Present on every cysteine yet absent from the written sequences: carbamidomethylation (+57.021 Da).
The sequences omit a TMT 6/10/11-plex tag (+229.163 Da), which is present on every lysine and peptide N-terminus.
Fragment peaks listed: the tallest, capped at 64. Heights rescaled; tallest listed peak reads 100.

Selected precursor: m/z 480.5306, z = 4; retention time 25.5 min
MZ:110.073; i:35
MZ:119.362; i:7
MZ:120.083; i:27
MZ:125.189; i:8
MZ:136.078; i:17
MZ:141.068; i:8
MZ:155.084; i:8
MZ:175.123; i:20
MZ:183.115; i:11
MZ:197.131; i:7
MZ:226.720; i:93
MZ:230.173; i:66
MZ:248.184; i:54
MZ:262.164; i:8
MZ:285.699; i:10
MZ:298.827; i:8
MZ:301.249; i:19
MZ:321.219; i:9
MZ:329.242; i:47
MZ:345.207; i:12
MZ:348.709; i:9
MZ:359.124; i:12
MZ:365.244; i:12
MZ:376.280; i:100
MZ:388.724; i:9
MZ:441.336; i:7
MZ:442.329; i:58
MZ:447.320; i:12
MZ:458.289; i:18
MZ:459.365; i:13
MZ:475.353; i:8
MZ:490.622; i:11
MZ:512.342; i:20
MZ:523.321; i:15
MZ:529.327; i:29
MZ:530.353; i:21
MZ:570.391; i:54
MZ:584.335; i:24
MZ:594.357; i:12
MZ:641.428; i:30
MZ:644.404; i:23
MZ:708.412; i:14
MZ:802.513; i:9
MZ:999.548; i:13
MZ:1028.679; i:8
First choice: VLQAQDDIVNAM(+15.99)K
Match confidence: very strong
Modifications: oxidation on M12 | Theoretical neutral mass: 1918.0599 Da | Mass error: +17.4 ppm | Matched intensity: 47% | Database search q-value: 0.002 | Stretches of unproven order: Q5-D7, I8-N10
Marked peaks:
MZ:110.073; i:35; ann:unknown
MZ:119.362; i:7; ann:unknown
MZ:120.083; i:27; ann:unknown
MZ:125.189; i:8; ann:unknown
MZ:136.078; i:17; ann:unknown
MZ:141.068; i:8; ann:unknown
MZ:155.084; i:8; ann:unknown
MZ:175.123; i:20; ann:unknown
MZ:183.115; i:11; ann:unknown
MZ:197.131; i:7; ann:unknown
MZ:226.720; i:93; ann:unknown
MZ:230.173; i:66; ann:whole tag
MZ:248.184; i:54; ann:unknown
MZ:262.164; i:8; ann:y2++
MZ:285.699; i:10; ann:unknown
MZ:298.827; i:8; ann:unknown
MZ:301.249; i:19; ann:a1+
MZ:321.219; i:9; ann:unknown
MZ:329.242; i:47; ann:b1+
MZ:345.207; i:12; ann:unknown
MZ:348.709; i:9; ann:unknown
MZ:359.124; i:12; ann:int. QDD
MZ:365.244; i:12; ann:unknown
MZ:376.280; i:100; ann:y1+
MZ:388.724; i:9; ann:unknown
MZ:441.336; i:7; ann:unknown
MZ:442.329; i:58; ann:b2+
MZ:447.320; i:12; ann:unknown
MZ:458.289; i:18; ann:unknown
MZ:459.365; i:13; ann:unknown
MZ:475.353; i:8; ann:unknown
MZ:490.622; i:11; ann:unknown
MZ:512.342; i:20; ann:unknown
MZ:523.321; i:15; ann:y2+
MZ:529.327; i:29; ann:unknown
MZ:530.353; i:21; ann:y3-CH4SO+
MZ:570.391; i:54; ann:b3+
MZ:584.335; i:24; ann:unknown
MZ:594.357; i:12; ann:y3+
MZ:641.428; i:30; ann:b4+
MZ:644.404; i:23; ann:y4-CH4SO+
MZ:708.412; i:14; ann:unknown
MZ:802.513; i:9; ann:unknown
MZ:999.548; i:13; ann:b7+
MZ:1028.679; i:8; ann:unknown

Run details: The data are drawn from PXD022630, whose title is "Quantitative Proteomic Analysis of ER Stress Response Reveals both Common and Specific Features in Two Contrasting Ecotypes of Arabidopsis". Species sampled: Arabidopsis thaliana. The sample: material: whole seedlings. Cleavage enzyme: trypsin. MS instrument: Q Exactive | fragmentation: HCD.